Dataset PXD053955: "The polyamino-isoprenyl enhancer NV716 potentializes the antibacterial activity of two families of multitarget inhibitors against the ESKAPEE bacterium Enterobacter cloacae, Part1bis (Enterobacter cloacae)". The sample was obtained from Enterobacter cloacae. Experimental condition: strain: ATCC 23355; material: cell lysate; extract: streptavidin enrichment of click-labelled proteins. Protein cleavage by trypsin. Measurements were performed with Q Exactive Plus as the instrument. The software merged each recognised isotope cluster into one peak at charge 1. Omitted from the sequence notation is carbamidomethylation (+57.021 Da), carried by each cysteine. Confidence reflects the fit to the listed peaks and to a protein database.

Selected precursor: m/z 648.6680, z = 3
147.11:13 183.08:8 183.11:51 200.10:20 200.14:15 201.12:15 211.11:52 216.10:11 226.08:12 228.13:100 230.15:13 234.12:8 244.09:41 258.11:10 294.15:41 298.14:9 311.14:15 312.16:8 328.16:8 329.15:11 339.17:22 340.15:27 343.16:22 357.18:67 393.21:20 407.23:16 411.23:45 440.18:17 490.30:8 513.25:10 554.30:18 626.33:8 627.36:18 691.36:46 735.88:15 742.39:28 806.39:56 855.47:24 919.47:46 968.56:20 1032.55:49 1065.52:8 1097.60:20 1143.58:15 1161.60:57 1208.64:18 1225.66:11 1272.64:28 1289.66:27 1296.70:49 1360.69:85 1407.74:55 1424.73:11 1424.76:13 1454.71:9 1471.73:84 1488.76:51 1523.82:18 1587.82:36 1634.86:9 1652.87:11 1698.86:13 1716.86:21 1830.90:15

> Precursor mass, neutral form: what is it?
1942.982 Da, calculated as (m/z − 1.00728) × 3.

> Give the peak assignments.
147.11 (y1 +K) | 294.15 (y2 +M[Oxidation]) | 407.23 (y3 +I) | 554.30 (y4 +F) | 691.36 (y5 +H) | 806.39 (y6 +D) | 919.47 (y7 +I) | 1032.55 (y8 +L) | 1161.60 (y9 +E) | 1289.66 (y10 +Q) | 1360.69 (y11 +A) | 1488.76 (y12 +Q) | 1587.82 (y13 +V) | 1716.86 (y14 +E) | 1830.90 (y15 +N) | 228.13 (b2 +LN) | 357.18 (b3 +E) | 230.15 (y2-CH4SO) | 490.30 (y4-CH4SO) | 627.36 (y5-CH4SO) | 742.39 (y6-CH4SO) | 855.47 (y7-CH4SO) | 968.56 (y8-CH4SO) | 1097.60 (y9-CH4SO) | 1143.58 (y9-H2O) | 1225.66 (y10-CH4SO) | 1272.64 (y10-NH3) | 1296.70 (y11-CH4SO) | 1424.76 (y12-CH4SO) | 1471.73 (y12-NH3) | 735.88 (y12-H2O(2+)) | 1523.82 (y13-CH4SO) | 1652.87 (y14-CH4SO) | 1698.86 (y14-H2O) | 211.11 (b2-NH3) | 339.17 (b3-H2O) | 340.15 (b3-NH3) | 200.14 (a2) | 200.10 (internal QA) | 216.10 (internal NE-CO) | 226.08 (internal NE-H2O) | 244.09 (internal NE) | 258.11 (internal QE) | 311.14 (internal AQE-H2O) | 328.16 (internal QAQ) | 329.15 (internal AQE) | 343.16 (internal NEV) | 513.25 (internal IDHF)

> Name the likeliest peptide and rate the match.
  LNEVQAQELIDHFIM[Oxidation]K | 99%

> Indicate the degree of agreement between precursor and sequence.
The error is 0.0 ppm, given a calculated m/z of 648.6680.

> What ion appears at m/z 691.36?
The peak at m/z 691.36 comes from y5, that is, the last 5 residues (HFIMK), charge 1+.